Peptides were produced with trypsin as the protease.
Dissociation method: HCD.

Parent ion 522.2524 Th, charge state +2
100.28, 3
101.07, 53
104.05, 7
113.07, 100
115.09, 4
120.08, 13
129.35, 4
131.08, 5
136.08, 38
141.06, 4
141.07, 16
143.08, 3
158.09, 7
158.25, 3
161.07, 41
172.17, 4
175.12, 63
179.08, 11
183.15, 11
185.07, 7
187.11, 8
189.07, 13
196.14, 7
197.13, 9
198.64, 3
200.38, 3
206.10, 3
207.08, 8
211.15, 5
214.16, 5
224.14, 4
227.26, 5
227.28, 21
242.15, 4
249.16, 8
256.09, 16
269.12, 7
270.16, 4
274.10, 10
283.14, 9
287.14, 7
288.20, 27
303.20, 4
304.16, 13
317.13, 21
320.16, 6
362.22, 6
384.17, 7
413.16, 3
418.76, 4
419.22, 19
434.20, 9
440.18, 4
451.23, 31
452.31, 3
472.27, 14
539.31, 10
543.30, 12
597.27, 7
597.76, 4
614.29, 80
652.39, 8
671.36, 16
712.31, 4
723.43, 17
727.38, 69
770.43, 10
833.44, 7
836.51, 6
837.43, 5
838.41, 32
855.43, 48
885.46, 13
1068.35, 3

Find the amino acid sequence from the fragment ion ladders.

The precursor sits at m/z 522.2524 with charge 2+, so the neutral mass is 1042.490 Da.

y ions, from the C-terminus, starting at water plus a proton (19.018):
y1 175.12: +156.10 = R
y2 304.16: +129.04 = E
y3 451.23: +147.07 = F
y4 614.29: +163.06 = Y
y5 727.38: +113.09 = L/I
y6 855.43: +128.05 = Q
Last y ion to whole peptide (MH+): 188.07 = maybe G + M, or S + T; order not shown

b series, read from the N-terminus, starting from a proton (1.007):
b2 189.07: +188.06 = maybe G + M, or S + T; order not shown
b3 317.13: +128.06 = Q

These singly charged ions give only part of the sequence: [gap 188.06]QLYFER. Any L could be I.

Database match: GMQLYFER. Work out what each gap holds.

GM weighs 188.062, for the gap of 188.06.
Calculated mass 1042.491 Da; observed 1042.490 Da.

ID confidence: 99%
Ion assignments: 101.07: immonium Q, 104.05: immonium M, 120.08: immonium F, 136.08: immonium Y, 158.09: y1-NH3, 161.07: a2, 175.12: y1, 189.07: b2, 214.16: int QL-CO, 242.15: int QL, 287.14: y2-NH3, 304.16: y2, 317.13: b3, 419.22: y6-H2O 2+, 434.20: y3-NH3, 440.18: int YFE, 451.23: y3, 597.27: y4-NH3, 614.29: y4, 727.38: y5, 837.43: y6-H2O, 838.41: y6-NH3, 855.43: y6